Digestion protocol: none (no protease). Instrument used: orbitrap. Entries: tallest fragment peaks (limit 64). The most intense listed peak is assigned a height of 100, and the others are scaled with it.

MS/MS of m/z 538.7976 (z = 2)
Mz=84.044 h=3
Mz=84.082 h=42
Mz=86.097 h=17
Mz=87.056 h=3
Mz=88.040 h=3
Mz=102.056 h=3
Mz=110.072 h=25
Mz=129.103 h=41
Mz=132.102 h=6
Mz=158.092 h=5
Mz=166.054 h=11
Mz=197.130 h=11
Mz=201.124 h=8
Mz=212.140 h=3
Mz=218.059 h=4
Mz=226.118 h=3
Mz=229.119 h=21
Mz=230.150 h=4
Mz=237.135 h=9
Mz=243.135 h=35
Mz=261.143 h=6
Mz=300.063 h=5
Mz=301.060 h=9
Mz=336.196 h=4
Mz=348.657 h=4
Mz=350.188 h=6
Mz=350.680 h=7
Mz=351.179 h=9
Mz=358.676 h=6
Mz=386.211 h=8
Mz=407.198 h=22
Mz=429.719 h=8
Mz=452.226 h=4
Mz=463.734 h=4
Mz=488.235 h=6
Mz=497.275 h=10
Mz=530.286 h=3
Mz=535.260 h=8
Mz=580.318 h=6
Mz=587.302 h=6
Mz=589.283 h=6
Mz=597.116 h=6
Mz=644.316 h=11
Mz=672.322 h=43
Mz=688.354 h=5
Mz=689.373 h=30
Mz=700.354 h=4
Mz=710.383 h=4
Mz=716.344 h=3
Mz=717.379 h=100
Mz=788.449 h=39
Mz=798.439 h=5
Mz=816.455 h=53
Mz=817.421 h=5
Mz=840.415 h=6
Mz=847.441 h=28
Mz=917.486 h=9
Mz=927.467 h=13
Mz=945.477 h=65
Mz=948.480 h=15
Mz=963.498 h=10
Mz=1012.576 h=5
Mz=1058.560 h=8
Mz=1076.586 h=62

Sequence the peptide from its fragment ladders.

At charge 2+, a precursor m/z of 538.7976 gives a neutral mass of 1075.581 Da.

y series, read from the C-terminus, beginning at water plus a proton (19.018):
y1 132.102: +113.084 = L/I
y2 261.143: +129.041 = E
y4 497.275: +236.132 = a mass that would fit H + V
y6 710.383: +213.108 = a mass that would fit G + R, or N + V
y7 847.441: +137.058 = H
y8 948.480: +101.039 = T
Difference between MH+ and the last y ion: 128.11 = K

b series, N-terminal residue first, counted from a proton (1.007):
b2 230.150: +229.143 = a mass that would fit K + T
b ion 580.318: +350.168 = an unread stretch
b ion 717.379: +137.061 = H
b ion 816.455: +99.076 = V
Step from the last b ion to MH+ less water: 242.12 = a mass that would fit E + L/I, or K + N

Sequence with mass gaps: KTH(213.108 Da)HVEL. Leu and Ile weigh the same, so both are written L.

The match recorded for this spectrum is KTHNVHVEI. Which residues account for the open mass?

Gap 213.108 -> NV (213.111)
Peptide mass: 1075.577 Da (calculated).

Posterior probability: 99%
Matched peaks: 84.04: Imm-E-H2O | 84.08: Imm-K-NH3 | 86.10: Imm-L/I | 87.06: Imm-N | 102.06: Imm-E | 110.07: Imm-H | 132.10: y1 | 201.12: internal VE-CO | 212.14: b2-H2O | 229.12: internal VE | 230.15: b2 | 237.14: internal VH | 243.14: y2-H2O | 261.14: y2 | 350.19: b3-NH3 | 350.68: b6-NH3++ | 351.18: internal HNV | 452.23: internal THNV | 488.24: internal HNVH | 497.28: y4 | 530.29: precursor-NH3++ | 580.32: b5 | 700.35: b6-NH3 | 710.38: y6 | 717.38: b6 | 788.45: a7 | 798.44: b7-H2O | 816.46: b7 | 847.44: y7 | 927.47: b8-H2O | 945.48: b8 | 948.48: y8 | 1076.59: precursor